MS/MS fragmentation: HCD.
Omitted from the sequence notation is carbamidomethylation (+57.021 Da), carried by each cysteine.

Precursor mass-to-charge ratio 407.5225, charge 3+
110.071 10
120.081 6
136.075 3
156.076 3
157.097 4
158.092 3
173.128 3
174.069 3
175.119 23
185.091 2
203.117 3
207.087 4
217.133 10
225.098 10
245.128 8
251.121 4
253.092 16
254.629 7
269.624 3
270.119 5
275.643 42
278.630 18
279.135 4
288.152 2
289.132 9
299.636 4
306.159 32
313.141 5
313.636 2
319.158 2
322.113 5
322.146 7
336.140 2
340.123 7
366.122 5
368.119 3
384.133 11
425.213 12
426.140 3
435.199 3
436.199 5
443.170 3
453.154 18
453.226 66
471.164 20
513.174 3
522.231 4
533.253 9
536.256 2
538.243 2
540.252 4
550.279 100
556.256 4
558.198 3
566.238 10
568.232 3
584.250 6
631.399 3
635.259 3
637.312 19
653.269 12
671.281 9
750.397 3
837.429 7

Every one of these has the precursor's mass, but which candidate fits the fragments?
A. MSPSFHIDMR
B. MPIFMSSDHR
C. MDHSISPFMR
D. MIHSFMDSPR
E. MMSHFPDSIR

Answer: C
Matches (b and y ions) = 3 for A, 1 for B, 14 for C, 2 for D and 1 for E.

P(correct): 0.99
Ion assignments: 175.12: y1 | 306.16: y2 | 453.23: y3 | 550.28: y4 | 275.64: y4^2+ | 637.31: y5 | 319.16: y5^2+ | 750.40: y6 | 837.43: y7 | 384.13: b3 | 471.16: b4 | 584.25: b5 | 671.28: b6 | 336.14: b6^2+ | 158.09: y1-17 | 289.13: y2-17 | 436.20: y3-17 | 533.25: y4-17 | 536.26: y9-18^2+ | 366.12: b3-18 | 453.15: b4-18 | 566.24: b5-18 | 653.27: b6-18 | 443.17: a4 | 556.26: a5 | 157.10: int. SP-28 | 185.09: int. SP | 207.09: int. HS-18 | 217.13: int. PF-28 | 225.10: int. HS | 245.13: int. PF | 253.09: int. DH | 288.15: int. SIS | 322.11: int. DHS-18 | 340.12: int. DHS | 425.21: int. HSIS | 110.07: imm H | 120.08: imm F